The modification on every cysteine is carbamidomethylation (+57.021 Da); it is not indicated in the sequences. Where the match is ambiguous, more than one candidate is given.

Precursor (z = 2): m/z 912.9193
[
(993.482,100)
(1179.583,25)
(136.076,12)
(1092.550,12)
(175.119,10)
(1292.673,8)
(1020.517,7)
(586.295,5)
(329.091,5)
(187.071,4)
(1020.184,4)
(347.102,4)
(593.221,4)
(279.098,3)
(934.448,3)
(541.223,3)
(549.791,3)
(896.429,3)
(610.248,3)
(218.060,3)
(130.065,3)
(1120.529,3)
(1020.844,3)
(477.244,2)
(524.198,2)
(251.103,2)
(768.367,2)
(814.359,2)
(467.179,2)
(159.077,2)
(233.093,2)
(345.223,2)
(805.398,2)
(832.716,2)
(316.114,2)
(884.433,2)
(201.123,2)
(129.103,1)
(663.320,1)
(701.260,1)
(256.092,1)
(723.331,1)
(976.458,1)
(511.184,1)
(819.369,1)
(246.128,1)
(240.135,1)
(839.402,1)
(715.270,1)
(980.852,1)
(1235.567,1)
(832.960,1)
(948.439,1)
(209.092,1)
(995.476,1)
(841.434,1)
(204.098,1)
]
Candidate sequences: {"GEEGCLSVPGAYMEVAR": "very high"}
Formula: C76H121N21O27S2 | Precursor mass error: +3.2 ppm | Protein match: Peptide deformylase (def, Q0RUN7) | Location: 132-148 | Protein's organism: Frankia alni | Precursor neutral mass: 1823.824 Da | Residues the ladder does not order: G1-E2, G4-C5, Y12-E14, V15-A16
Matched peaks:
[
(993.482,100) y9
(1179.583,25) y11
(136.076,12) imm(Y)
(1092.550,12) y10
(175.119,10) y1
(1292.673,8) y12
(1020.517,7) none
(586.295,5) none
(329.091,5) EGC-H2O internal
(187.071,4) b2
(1020.184,4) none
(347.102,4) EGC internal
(593.221,4) none
(279.098,3) none
(934.448,3) none
(541.223,3) none
(549.791,3) none
(896.429,3) y8
(610.248,3) none
(218.060,3) GC internal
(130.065,3) none
(1120.529,3) none
(1020.844,3) none
(477.244,2) none
(524.198,2) none
(251.103,2) none
(768.367,2) y6
(814.359,2) none
(467.179,2) none
(159.077,2) a2
(233.093,2) none
(345.223,2) y3
(805.398,2) none
(832.716,2) none
(316.114,2) b3
(884.433,2) none
(201.123,2) LS internal
(129.103,1) none
(663.320,1) none
(701.260,1) none
(256.092,1) none
(723.331,1) none
(976.458,1) y9-NH3
(511.184,1) none
(819.369,1) none
(246.128,1) none
(240.135,1) none
(839.402,1) y7
(715.270,1) b7-H2O
(980.852,1) none
(1235.567,1) none
(832.960,1) none
(948.439,1) none
(209.092,1) none
(995.476,1) none
(841.434,1) none
(204.098,1) none
]

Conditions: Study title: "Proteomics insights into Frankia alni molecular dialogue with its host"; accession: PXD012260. The sample was sourced from Frankia alni ACN14a. The enzyme used for digestion was trypsin. Recorded on Q Exactive.